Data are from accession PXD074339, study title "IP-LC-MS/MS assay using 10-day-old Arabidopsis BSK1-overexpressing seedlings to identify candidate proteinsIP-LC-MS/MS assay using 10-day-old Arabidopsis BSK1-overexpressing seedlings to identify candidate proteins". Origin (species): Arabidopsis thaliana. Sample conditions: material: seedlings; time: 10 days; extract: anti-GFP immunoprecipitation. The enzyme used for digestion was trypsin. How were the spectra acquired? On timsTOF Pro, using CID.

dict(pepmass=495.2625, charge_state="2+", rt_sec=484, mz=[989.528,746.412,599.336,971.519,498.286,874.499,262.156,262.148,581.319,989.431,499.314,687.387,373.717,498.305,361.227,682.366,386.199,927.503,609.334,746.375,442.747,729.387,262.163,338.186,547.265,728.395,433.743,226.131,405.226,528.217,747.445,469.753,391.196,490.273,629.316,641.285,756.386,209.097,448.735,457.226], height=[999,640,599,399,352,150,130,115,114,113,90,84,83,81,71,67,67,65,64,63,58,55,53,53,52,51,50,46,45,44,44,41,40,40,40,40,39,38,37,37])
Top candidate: DKFTHVSR [firm, 99%]
Elemental formula: C43H68N14O13
Theoretical neutral mass: 988.5090 Da
Explained intensity: 62%
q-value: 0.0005
Observed mass: 988.510 Da
Labelled peaks: p+ = 989.528, y6+ = 746.412, y5+ = 599.336, y4+ = 498.286, y7+ = 874.499, y2+ = 262.148, y5-H2O+ = 581.319, y3+ = 361.227, y6-NH3+ = 729.387, internal-THV = 338.186, y6-H2O+ = 728.395, b3+ = 391.196, b5+ = 629.316